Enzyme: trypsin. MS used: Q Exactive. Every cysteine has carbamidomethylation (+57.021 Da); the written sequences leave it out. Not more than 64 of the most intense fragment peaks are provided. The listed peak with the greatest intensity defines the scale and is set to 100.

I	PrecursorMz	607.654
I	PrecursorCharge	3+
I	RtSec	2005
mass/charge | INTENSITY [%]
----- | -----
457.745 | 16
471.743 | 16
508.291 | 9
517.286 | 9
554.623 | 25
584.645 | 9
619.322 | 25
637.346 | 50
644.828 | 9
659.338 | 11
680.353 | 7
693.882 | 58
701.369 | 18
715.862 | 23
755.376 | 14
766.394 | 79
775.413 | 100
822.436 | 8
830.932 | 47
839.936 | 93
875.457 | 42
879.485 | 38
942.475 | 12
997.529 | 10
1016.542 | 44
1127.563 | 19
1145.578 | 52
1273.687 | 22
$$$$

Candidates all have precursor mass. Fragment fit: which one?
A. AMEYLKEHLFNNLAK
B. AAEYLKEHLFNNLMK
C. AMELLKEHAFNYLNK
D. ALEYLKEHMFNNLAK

Result: B, AAEYLKEHLFNNLMK.

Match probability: 0.99
Annotated peaks:
b8^2+: 471.74
internal LKEH: 508.29
y5: 619.32
y10^2+: 637.35
b6-NH3: 659.34
y11^2+: 693.88
b12^2+: 715.86
y6: 766.39
y12^2+: 775.41
y13-H2O^2+: 830.93
y13^2+: 839.94
y14^2+: 875.46
y7: 879.49
b8: 942.48
y8: 1016.54
y9-H2O: 1127.56
y9: 1145.58
y10: 1273.69